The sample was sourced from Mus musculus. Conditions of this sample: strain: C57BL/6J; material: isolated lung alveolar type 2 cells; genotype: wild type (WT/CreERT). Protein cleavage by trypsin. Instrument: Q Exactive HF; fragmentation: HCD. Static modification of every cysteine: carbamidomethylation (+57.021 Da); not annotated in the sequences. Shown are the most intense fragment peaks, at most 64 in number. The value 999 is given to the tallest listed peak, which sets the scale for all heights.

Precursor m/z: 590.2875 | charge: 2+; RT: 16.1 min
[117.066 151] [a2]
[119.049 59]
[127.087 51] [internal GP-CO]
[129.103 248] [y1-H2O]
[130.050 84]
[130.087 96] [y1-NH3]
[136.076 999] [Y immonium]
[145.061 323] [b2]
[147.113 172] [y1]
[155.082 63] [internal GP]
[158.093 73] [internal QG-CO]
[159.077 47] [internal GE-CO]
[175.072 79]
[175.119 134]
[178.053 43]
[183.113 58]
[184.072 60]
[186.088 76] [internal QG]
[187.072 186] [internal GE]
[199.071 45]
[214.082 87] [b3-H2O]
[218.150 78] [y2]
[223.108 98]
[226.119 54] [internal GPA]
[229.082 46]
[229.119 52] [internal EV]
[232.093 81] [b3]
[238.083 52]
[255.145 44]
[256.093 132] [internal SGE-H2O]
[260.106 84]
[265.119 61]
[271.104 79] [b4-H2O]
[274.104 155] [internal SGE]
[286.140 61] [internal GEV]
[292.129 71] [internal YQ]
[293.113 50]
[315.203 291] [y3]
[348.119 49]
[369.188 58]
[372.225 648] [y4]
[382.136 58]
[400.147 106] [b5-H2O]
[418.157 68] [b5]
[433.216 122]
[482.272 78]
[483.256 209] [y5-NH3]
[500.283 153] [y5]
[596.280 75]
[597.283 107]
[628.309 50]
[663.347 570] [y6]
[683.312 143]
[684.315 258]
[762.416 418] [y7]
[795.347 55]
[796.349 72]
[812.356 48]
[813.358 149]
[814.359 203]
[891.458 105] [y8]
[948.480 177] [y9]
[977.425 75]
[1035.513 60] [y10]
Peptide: SGSGEVYQGPAK (0.99)
Mods: none; Formula: C50H78N14O19; Calculated mass: 1178.5568 Da; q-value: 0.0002; Protein match: Peroxisomal multifunctional enzyme type 2 (Hsd17b4, P51660); Position in protein: 669-680; Measured neutral mass: 1178.560 Da
Probable co-eluting peptide: DSYESYGNSR/2 at m/z 589.24, with 175.119 = y1, 433.216 = y4, 596.280 = y5, 683.312 = y6, 812.356 = y7